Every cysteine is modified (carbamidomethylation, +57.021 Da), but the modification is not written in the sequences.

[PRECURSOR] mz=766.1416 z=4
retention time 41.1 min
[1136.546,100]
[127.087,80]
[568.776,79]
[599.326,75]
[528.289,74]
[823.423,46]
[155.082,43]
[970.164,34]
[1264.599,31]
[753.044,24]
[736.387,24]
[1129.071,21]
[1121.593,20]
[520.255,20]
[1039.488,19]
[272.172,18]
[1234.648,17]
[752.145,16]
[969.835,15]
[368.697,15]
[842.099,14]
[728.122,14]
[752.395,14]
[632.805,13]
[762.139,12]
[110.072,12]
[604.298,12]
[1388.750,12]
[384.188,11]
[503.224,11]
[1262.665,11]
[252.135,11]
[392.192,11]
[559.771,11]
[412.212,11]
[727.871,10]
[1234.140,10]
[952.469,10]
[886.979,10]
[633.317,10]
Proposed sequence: GPPGTQGPLPPAREESLLGAPSESHAGAQPR - secure, 99%
Mass error: -0.1 ppm | Protein: Ras association domain-containing protein 7 (RASSF7, Q02833) | Observed mass: 3060.537 Da
Peak annotations:
110.072 → Imm-H
127.087 → a2+
155.082 → b2+
252.135 → b3+
272.172 → y2+
368.697 → y7++
384.188 → PGTQ internal
392.192 → b5-H2O+
412.212 → y8++
520.255 → y10++
528.289 → y5+
559.771 → y11-H2O++
568.776 → y11++
599.326 → y6+
604.298 → y12++
632.805 → y13++
736.387 → y7+
753.044 → y22+++
823.423 → y8+
842.099 → y25+++
952.469 → y9+
969.835 → y29+++
970.164 → y29+++ iso1
1039.488 → y10+
1129.071 → y22++
1136.546 → y11+
1234.140 → y24++
1234.648 → y24++ iso1
1264.599 → y13+

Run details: The sample was obtained from Homo sapiens. Cleavage enzyme: trypsin. Fragmentation used: HCD.